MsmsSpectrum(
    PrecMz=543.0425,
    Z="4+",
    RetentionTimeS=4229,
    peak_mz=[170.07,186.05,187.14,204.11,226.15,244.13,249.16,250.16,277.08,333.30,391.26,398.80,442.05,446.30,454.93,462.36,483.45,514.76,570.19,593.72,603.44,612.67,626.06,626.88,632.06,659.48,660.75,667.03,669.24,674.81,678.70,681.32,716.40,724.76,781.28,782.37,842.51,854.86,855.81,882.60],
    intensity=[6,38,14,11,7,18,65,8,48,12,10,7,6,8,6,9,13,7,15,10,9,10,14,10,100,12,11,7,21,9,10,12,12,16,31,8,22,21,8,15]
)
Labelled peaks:
* 204.11 = y2 +GK
* 659.48 = y6
* 398.80 = y7++ +H
* 612.67 = y11++
* 681.32 = y12++ +H
* 724.76 = y13++ +S
* 483.45 = y13+++
* 781.28 = y14++ +L
* 854.86 = y15++ +F
* 570.19 = y15+++
* 632.06 = y17+++ +NA
* 277.08 = b2 +FE
* 391.26 = b3 +N
* 462.36 = b4 +A
* 186.05 = y2-H2O
* 603.44 = y11-H2O++
* 249.16 = a2
Possible sequences:
1) FENAFLSHVISQHQTLLGK (prob. 55%)
2) FENAFLSHVISQHQALLSK (prob. 45%)

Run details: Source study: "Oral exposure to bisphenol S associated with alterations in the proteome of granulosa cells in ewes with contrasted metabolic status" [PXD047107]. Species of origin: Ovis aries. The study examines how chronic oral bisphenol S exposure (0 or 50 µg/kg/day) affects the granulosa cell proteome of ewes on restricted or well-fed diets, in a 2x2 design with 4 pooled biological replicates per group. Recorded for this sample: strain: Ile-de-France; material: granulosa cells from preovulatory follicles; fraction: gel band 1. The digest was prepared with trypsin. Note that the instrument was LTQ Orbitrap Velos. Fragment masses are of low resolution, good to about 0.5 m/z.